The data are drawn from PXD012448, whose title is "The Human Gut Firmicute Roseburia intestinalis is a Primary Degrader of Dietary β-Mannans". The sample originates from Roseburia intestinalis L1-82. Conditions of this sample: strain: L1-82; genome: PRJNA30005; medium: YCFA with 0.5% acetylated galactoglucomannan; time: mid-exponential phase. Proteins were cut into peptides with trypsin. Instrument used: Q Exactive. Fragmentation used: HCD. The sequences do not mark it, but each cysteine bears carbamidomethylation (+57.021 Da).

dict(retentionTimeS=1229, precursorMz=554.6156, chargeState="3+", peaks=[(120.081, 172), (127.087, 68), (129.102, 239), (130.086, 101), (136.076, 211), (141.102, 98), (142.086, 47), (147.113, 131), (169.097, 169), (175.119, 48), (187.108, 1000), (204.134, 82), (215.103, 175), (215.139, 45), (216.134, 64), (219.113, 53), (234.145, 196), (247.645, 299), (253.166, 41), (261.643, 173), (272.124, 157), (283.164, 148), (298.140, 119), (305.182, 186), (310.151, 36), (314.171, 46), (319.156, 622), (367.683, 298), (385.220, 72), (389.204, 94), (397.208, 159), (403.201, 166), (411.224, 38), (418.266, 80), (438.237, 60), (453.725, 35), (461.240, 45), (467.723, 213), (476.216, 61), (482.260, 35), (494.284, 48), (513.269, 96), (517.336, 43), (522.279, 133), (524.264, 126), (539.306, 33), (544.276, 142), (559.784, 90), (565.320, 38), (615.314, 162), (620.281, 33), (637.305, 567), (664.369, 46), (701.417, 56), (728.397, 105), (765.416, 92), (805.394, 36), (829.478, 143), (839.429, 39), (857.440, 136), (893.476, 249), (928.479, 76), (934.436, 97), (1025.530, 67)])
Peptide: LRDHDPAELAFYSK (99%)
Elemental formula: C75H112N20O23
Calculated monoisotopic mass: 1660.8209 Da
Error: +2.4 ppm
Bonds covered: 11 of 13
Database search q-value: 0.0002
Source protein: Glycine--tRNA ligase (glyS, C7GAH5)
Location: 262-275
Species: Roseburia intestinalis
Neutral mass: 1660.825 Da
Order not shown by the fragments: L1-D3
Fragment annotation:
immonium F 120.081
b2-NH3++ 127.087
y1-H2O 129.102
y1-NH3 130.086
immonium Y 136.076
int(PA-CO) 141.102
y1 147.113
int(PA) 169.097
y2-H2O 216.134
int(AF) 219.113
y2 234.145
b2-NH3 253.166
b4++ 261.643
int(PAE) 298.140
b5-H2O++ 310.151
int(AEL) 314.171
b5++ 319.156
b6++ 367.683
b3 385.220
y3 397.208
b7++ 403.201
int(PAEL) 411.224
int(ELAF) 461.240
b8++ 467.723
int(PAELA) 482.260
a4 494.284
y9++ 513.269
b4 522.279
b9++ 524.264
y4 544.276
b10++ 559.784
y5 615.314
b5-NH3 620.281
b5 637.305
y6 728.397
b7 805.394
y7-H2O 839.429
y7 857.440
y8 928.479
b8 934.436
y9 1025.530
Probable co-eluting peptide: DVGATM[+15.9949]VITGK, charge 2, m/z 554.29; its peaks: y2 204.134, b2 215.103, b3 272.124, y3 305.182, y4 418.266, y5 517.336, y6 664.369, y7 765.416, y9 893.476